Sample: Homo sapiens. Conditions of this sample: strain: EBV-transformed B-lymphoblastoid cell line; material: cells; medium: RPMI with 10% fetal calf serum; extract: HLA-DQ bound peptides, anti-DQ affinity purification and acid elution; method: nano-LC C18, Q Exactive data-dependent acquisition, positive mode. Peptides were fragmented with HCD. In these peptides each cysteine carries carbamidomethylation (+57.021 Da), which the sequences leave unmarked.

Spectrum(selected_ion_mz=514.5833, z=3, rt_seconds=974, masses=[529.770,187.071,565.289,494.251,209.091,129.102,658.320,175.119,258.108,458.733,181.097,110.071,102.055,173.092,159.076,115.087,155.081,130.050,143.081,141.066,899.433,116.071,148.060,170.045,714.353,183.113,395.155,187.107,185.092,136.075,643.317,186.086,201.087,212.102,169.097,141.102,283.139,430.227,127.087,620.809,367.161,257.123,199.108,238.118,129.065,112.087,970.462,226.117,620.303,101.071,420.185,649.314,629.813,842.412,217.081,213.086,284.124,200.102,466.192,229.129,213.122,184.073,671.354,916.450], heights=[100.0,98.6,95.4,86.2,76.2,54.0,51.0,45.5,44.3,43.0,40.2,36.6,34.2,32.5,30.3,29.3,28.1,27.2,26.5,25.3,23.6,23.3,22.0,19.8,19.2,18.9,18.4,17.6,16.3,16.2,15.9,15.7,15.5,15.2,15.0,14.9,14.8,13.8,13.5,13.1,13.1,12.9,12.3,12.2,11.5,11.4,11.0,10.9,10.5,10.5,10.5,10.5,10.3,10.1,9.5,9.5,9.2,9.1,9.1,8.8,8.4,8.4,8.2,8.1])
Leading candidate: EPGEAAAGGAAEEARR (0.99)
PTMs: none
Formula: C61H100N22O25
Calculated monoisotopic mass: 1540.7230 Da
Precursor error: +3.3 ppm
Intensity explained: 69%
Species: Homo sapiens
Precursor neutral mass: 1540.728 Da
Peaks accounted for:
101.071	AG-CO internal
102.055	a1
112.087	imm R-NH3
115.087	AA-CO internal
127.087	PG-CO internal
129.065	AG internal
143.081	AA internal
155.081	PG internal
159.076	GE-CO internal
173.092	EA-CO internal
175.119	y1
186.086	AGG internal
187.071	GE internal
199.108	a2
200.102	AAG internal
201.087	EA internal
209.091	b2-H2O
257.123	AAGG internal
258.108	GEA internal
284.124	b3
395.155	b4-H2O
430.227	y8^2+
458.733	y9^2+
466.192	b5-H2O
494.251	y10^2+
529.770	y11^2+
565.289	y12^2+
620.809	y13-H2O^2+
629.813	y13^2+
643.317	y5-NH3
649.314	y14-H2O^2+
658.320	y14^2+
714.353	y6-NH3
842.412	y8-NH3
899.433	y9-NH3
916.450	y9
970.462	y10-NH3